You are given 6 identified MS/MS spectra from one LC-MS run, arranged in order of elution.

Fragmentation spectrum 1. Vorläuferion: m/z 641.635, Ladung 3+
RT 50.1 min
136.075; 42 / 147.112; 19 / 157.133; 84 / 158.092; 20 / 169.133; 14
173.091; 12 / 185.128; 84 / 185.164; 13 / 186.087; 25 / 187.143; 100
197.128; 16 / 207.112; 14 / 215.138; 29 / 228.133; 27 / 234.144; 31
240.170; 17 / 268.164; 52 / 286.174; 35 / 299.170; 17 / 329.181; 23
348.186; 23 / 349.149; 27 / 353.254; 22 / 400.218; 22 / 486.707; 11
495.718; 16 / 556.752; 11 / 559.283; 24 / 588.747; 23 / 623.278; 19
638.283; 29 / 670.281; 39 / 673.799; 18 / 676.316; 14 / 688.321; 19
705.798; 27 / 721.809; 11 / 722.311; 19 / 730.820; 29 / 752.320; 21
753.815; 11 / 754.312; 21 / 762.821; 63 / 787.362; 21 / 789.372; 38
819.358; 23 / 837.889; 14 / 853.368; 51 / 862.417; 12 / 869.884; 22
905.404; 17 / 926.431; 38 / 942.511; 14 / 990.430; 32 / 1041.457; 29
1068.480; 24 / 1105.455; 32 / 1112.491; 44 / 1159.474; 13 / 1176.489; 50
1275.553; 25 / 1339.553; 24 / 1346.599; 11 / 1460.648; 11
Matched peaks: 147.112: y1 +K, 234.144: y2 +S, 348.186: y3 +N, 623.278: y5 +M[+15.9949]Q, 752.320: y6 +E, 853.368: y7 +T, 990.430: y8 +H, 495.718: y8²⁺, 1105.455: y9 +D, 1176.489: y10 +A, 588.747: y10²⁺, 1339.553: y11 +Y, 670.281: y11²⁺, 705.798: y12²⁺ +A, 762.821: y13²⁺ +N, 819.358: y14²⁺ +L, 869.884: y15²⁺ +T, 905.404: y16²⁺ +A, 185.128: b2 +LA, 286.174: b3 +T, 559.283: y5-CH4SO, 688.321: y6-CH4SO, 789.372: y7-CH4SO, 926.431: y8-CH4SO, 486.707: y8-H2O²⁺, 1041.457: y9-CH4SO, 1112.491: y10-CH4SO, 1159.474: y10-NH3, 556.752: y10-CH4SO²⁺, 1275.553: y11-CH4SO, 638.283: y11-CH4SO²⁺, 1346.599: y12-CH4SO, 673.799: y12-CH4SO²⁺, 730.820: y13-CH4SO²⁺, 753.815: y13-H2O²⁺, 754.312: y13-NH3²⁺, 787.362: y14-CH4SO²⁺, 837.889: y15-CH4SO²⁺, 268.164: b3-H2O, 157.133: a2, 158.092: int(NA-CO), 173.091: int(AT), 186.087: int(NA), 187.143: int(TL-CO), 197.128: int(TL-H2O), 215.138: int(TL), 228.133: int(LN), 299.170: int(LNA), 329.181: int(TLN), 349.149: int(NAY), 400.218: int(ATLN), 136.075: immonium Y
Interpretation: LATLNAYADHTEM[+15.9949]QNSK [99%]

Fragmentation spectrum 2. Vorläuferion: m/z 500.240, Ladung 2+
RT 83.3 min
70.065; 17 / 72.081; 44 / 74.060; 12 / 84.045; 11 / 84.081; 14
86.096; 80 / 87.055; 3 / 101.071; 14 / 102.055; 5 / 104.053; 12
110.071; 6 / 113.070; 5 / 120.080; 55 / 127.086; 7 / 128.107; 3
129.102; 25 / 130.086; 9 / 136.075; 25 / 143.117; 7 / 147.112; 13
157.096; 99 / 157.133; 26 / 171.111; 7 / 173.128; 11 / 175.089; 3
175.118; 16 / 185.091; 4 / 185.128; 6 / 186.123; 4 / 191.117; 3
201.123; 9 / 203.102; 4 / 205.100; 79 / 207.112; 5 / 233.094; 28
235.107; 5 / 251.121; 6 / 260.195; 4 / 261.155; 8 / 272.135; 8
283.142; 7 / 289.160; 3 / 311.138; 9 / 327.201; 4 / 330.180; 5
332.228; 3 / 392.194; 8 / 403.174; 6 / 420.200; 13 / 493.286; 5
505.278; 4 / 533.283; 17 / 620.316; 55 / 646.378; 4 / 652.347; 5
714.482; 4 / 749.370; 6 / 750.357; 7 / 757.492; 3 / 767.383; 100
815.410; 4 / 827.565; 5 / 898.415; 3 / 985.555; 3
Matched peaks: 175.118: y1 +R, 289.160: y2 +N, 420.200: y3 +M, 533.283: y4 +L, 620.316: y5 +S, 767.383: y6 +F, 898.415: y7 +M, 233.094: b2 +TM, 272.135: y2-NH3, 403.174: y3-NH3, 749.370: y6-H2O, 750.357: y6-NH3, 74.060: a1, 205.100: a2, 173.128: int(SL-CO), 201.123: int(SL), 207.112: int(FS-CO), 235.107: int(FS), 86.096: immonium L/I, 87.055: immonium N, 104.053: immonium M, 120.080: immonium F
Interpretation: TMFSLMNR [99%]

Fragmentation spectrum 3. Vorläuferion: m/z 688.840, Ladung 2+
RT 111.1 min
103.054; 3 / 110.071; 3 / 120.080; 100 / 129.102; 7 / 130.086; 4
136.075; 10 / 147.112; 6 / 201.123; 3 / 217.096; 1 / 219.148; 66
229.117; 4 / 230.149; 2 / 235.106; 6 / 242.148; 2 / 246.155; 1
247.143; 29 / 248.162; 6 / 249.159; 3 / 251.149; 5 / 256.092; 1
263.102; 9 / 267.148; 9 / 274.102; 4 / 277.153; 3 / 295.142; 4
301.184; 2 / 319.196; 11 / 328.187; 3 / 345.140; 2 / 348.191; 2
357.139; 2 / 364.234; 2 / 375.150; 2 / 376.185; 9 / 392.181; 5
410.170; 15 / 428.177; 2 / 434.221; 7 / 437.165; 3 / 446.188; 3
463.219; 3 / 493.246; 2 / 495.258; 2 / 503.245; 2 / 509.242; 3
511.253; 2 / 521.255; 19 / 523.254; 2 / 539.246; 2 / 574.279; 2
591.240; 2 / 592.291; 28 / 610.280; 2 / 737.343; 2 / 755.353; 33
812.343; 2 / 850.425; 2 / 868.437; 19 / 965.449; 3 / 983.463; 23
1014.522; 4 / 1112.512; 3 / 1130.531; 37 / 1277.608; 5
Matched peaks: 147.112: y1 +K, 248.162: y2 +T, 319.196: y3 +A, 434.221: y4 +D, 521.255: y5 +S, 592.291: y6 +A, 755.353: y7 +Y, 868.437: y8 +L, 983.463: y9 +D, 1130.531: y10 +F, 1277.608: y11 +F, 247.143: b2 +VF, 509.242: b4 +FD, 129.102: y1-H2O, 130.086: y1-NH3, 230.149: y2-H2O, 301.184: y3-H2O, 503.245: y5-H2O, 574.279: y6-H2O, 737.343: y7-H2O, 850.425: y8-H2O, 965.449: y9-H2O, 1112.512: y10-H2O, 219.148: a2, 201.123: int(DL-CO), 229.117: int(DL), 235.106: int(YA), 249.159: int(LY-CO), 256.092: int(ASD-H2O), 263.102: int(FD), 267.148: int(FF-CO), 274.102: int(ASD), 277.153: int(LY), 295.142: int(FF), 345.140: int(ASDA), 348.191: int(LYA), 375.150: int(SDAT), 376.185: int(FDL), 392.181: int(DLY), 410.170: int(FFD), 437.165: int(YASD), 463.219: int(DLYA), 523.254: int(FFDL), 539.246: int(FDLY), 120.080: immonium F, 136.075: immonium Y
Interpretation: VFFDLYASDATK [99%]

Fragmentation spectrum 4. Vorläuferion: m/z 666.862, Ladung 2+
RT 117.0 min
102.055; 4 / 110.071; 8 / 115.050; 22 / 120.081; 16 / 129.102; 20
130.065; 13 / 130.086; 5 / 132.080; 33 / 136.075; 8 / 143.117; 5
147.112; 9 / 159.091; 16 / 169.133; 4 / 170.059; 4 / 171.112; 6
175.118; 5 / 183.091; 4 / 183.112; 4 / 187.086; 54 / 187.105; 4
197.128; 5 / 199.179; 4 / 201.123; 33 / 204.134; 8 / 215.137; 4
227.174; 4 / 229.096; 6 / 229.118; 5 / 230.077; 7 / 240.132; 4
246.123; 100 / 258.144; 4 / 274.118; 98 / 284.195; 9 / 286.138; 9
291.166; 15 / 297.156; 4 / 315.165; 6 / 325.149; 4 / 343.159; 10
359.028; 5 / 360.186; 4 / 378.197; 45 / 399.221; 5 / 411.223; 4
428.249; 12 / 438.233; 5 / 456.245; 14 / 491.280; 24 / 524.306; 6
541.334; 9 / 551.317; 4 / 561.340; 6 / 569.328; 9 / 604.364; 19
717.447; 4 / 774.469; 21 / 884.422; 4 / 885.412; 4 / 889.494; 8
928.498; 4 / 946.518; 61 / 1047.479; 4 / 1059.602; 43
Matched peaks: 147.112: y1 +K, 204.134: y2 +G, 291.166: y3 +S, 378.197: y4 +S, 491.280: y5 +I, 604.364: y6 +L, 717.447: y7 +L, 774.469: y8 +G, 889.494: y9 +D, 946.518: y10 +G, 1059.602: y11 +L, 274.118: b2 +SW, 129.102: y1-H2O, 130.086: y1-NH3, 187.105: y2-NH3, 360.186: y4-H2O, 928.498: y10-H2O, 246.123: a2, 143.117: int(LG-CO), 171.112: int(LG), 183.112: int(IS-H2O), 199.179: int(LL-CO), 201.123: int(IS), 227.174: int(LL), 230.077: int(GDG), 284.195: int(GLL), 286.138: int(LGD), 343.159: int(LGDG), 399.221: int(DGLL), 159.091: immonium W
Interpretation: SWLGDGLLISSGK [99%]

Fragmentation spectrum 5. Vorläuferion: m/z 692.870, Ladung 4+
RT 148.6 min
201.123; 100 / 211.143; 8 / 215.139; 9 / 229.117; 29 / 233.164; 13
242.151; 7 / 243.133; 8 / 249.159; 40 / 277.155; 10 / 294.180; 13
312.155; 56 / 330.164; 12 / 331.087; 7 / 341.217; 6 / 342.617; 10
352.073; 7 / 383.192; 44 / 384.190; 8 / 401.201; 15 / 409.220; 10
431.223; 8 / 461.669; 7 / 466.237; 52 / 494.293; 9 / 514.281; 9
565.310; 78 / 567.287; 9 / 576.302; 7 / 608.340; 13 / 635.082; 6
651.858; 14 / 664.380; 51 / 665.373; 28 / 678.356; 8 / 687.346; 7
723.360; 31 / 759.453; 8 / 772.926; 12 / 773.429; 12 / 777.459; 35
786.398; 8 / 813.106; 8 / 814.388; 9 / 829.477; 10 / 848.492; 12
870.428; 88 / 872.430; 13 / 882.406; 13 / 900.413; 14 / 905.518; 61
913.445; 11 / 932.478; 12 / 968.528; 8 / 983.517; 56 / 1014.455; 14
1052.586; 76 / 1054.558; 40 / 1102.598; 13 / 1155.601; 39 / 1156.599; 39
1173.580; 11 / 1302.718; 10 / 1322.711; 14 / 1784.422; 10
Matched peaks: 759.453: y6, 494.293: y8²⁺ +DL, 1102.598: y9 +D, 1302.718: y11 +TV, 651.858: y11²⁺, 772.926: y13²⁺ +LE, 829.477: y14²⁺ +L, 900.413: b8, 1014.455: b9 +N, 882.406: b8-H2O, 233.164: a2, 872.430: a8, 773.429: y13²⁺ iso1
Interpretation: FIVHSDNSNPLLETVDDLEKEILK [90%]

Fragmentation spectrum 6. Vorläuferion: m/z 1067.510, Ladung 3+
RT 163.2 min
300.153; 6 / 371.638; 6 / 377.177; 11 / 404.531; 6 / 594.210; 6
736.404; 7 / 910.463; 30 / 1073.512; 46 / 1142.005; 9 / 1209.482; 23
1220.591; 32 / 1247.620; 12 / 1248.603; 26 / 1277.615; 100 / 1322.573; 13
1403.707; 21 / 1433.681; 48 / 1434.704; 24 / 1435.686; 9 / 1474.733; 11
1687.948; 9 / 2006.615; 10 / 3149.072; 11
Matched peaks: 377.177: y3 +SDR, 736.404: y6 +FLV, 910.463: y8 +SS, 1073.512: y9 +Y, 1220.591: y10 +F, 1277.615: y11 +G, 1433.681: y13 +GV, 300.153: b3 +LGE, 1209.482: b12, 1322.573: b13 +L, 1435.686: b14 +I
Interpretation: LGEASSATEM[+15.9949]TDLIGQFGVGFYSSFLVSDR [90%]

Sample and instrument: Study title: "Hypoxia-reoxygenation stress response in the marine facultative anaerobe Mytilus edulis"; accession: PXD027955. Species: Mytilus edulis. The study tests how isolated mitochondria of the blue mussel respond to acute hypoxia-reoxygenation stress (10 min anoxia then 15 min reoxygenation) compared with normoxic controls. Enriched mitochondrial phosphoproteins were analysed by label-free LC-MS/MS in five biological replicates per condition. The sample: material: digestive gland mitochondria; extract: phosphoprotein enrichment; treatment: hypoxia-reoxygenation (10 min anoxia, 15 min reoxygenation). The digesting enzyme was trypsin. Mass spectrometer: Q Exactive.